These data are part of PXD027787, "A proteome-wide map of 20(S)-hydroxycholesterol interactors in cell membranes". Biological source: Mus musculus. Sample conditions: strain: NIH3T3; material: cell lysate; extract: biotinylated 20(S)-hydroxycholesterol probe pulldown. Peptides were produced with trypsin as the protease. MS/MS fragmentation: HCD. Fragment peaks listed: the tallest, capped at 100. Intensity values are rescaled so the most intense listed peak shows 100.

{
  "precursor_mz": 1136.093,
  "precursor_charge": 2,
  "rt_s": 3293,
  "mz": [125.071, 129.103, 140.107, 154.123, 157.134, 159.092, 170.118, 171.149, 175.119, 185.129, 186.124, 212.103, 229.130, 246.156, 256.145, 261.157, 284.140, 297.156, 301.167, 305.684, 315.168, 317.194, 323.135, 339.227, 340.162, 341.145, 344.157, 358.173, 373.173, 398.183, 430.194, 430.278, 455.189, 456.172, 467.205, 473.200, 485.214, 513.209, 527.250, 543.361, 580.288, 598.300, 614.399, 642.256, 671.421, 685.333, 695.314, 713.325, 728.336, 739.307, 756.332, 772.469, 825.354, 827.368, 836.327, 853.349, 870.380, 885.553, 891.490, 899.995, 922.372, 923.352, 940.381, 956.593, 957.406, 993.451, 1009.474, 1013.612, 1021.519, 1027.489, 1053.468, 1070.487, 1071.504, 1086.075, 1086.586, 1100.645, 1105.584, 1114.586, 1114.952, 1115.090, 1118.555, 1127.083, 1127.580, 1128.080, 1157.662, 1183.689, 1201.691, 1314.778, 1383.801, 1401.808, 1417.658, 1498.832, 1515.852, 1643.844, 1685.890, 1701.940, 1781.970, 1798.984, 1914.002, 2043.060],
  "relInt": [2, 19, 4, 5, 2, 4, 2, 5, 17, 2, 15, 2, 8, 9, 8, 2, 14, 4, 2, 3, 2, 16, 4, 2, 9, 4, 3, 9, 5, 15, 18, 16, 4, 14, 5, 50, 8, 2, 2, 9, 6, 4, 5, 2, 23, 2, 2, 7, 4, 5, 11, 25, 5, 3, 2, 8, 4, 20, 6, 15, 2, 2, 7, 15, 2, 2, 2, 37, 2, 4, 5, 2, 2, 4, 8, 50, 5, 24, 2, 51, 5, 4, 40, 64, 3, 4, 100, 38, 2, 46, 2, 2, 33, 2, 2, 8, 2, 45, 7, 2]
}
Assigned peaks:
175.119	y1 +R
246.156	y2 +A
317.194	y3 +A
430.278	y4 +L
543.361	y5 +I
614.399	y6 +A
671.421	y7 +G
772.469	y8 +T
885.553	y9 +L
956.593	y10 +A
1013.612	y11 +G
1100.645	y12 +S
1201.691	y13 +T
1314.778	y14 +I
1401.808	y15 +S
1515.852	y16 +N
1701.940	y17 +W
1798.984	y18 +P
899.995	y18^2+
1914.002	y19 +D
2043.060	y20 +E
1086.075	y21^2+ +K
229.130	b2 +[Carbamyl]-GK
358.173	b3 +E
473.200	b4 +D
756.332	b6 +PW
870.380	b7 +N
957.406	b8 +S
1070.487	b9 +I
1183.689	y13-18
1383.801	y15-18
1498.832	y16-17
1781.970	y18-17
891.490	y18-17^2+
212.103	b2-17
340.162	b3-18
341.145	b3-17
455.189	b4-18
456.172	b4-17
739.307	b6-17
853.349	b7-17
940.381	b8-17
1053.468	b9-17
728.336	a6
1127.083	prec-18^2+
1127.580	prec-17^2+
157.134	int AL-28
185.129	int AL
256.145	int PW-28
284.140	int PW
297.156	int NSI-18
315.168	int NSI
373.173	int KED
398.183	int PWN
485.214	int PWNS
513.209	int DPWN
598.300	int PWNSI
159.092	Imm-W
1086.586	y21^2+ 13C
1128.080	prec-17^2+ 13C
Peptide: [Carbamyl]-GKEDPWNSITSGALTGAILAAR (prob. 0.90)
Modifications: carbamylation on the N-terminus
Molecular formula: C98H159N29O33
Theoretical neutral mass: 2270.1655 Da
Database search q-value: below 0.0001
Observed mass: 2270.171 Da
Residues the ladder does not order: none